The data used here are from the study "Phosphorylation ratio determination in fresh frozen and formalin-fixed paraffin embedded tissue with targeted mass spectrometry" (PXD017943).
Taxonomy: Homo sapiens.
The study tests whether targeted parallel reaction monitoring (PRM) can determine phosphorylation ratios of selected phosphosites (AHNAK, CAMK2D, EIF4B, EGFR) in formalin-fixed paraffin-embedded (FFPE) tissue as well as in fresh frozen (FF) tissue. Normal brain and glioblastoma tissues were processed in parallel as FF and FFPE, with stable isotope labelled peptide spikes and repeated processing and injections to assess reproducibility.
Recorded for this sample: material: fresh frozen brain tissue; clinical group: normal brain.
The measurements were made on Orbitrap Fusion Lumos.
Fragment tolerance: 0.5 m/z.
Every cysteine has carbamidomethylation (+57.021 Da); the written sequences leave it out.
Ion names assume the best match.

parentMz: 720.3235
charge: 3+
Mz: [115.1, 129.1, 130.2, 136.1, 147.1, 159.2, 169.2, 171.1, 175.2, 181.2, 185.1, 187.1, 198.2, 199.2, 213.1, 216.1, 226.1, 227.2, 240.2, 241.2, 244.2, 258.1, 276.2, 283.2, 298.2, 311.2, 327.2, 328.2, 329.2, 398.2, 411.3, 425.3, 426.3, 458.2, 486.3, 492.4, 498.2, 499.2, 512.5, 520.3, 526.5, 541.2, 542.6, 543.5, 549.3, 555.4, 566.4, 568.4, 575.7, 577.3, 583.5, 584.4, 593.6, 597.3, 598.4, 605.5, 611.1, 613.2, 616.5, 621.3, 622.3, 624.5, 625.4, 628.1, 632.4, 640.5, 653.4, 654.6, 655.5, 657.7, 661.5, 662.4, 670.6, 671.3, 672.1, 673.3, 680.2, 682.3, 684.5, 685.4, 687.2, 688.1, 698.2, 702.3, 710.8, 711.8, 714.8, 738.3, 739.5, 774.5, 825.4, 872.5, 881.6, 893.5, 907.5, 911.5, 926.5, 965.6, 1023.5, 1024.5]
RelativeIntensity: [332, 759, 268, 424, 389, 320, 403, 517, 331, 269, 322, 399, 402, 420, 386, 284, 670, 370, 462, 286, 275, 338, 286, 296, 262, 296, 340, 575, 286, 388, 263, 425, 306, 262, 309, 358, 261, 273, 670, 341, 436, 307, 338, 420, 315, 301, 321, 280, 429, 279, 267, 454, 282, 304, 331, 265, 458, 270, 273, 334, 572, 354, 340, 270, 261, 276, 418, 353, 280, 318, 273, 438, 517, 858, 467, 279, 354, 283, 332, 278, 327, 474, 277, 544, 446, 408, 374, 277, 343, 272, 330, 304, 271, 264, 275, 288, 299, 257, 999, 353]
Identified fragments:
m/z 147.1: y1
m/z 159.2: a2
m/z 187.1: b2
m/z 244.2: y2
m/z 258.1: b3
m/z 311.2: b4-H2O
m/z 411.3: y3
m/z 512.5: y4
m/z 543.5: y5-H3PO4
m/z 584.4: b7
m/z 640.5: y6-H3PO4
m/z 688.1: precursor-H3PO4^3
m/z 714.8: precursor-H2O^3
m/z 738.3: y6
m/z 825.4: y7
m/z 872.5: y16^2
m/z 893.5: b10-H2O
m/z 911.5: b10
m/z 926.5: y8
m/z 1023.5: y9
m/z 1024.5: y9 13C
First choice: EGAASPAPETPQPTSPETS[+79.9663]PK, fairly high or EGAASPAPETPQPTSPET[+79.9663]SPK, very low
The site of the modification is ambiguous.
Formula: C88H140N23O38P | Calculated monoisotopic mass: 2157.9467 Da | Intensity explained: 22% | Source protein: Coiled-coil domain-containing protein 9 (CCDC9, Q9Y3X0) | Taxon: Homo sapiens | Order not shown by the fragments: E1-G2, A4-S5, P6-A7, P8-T10, P11-Q12, P16-E17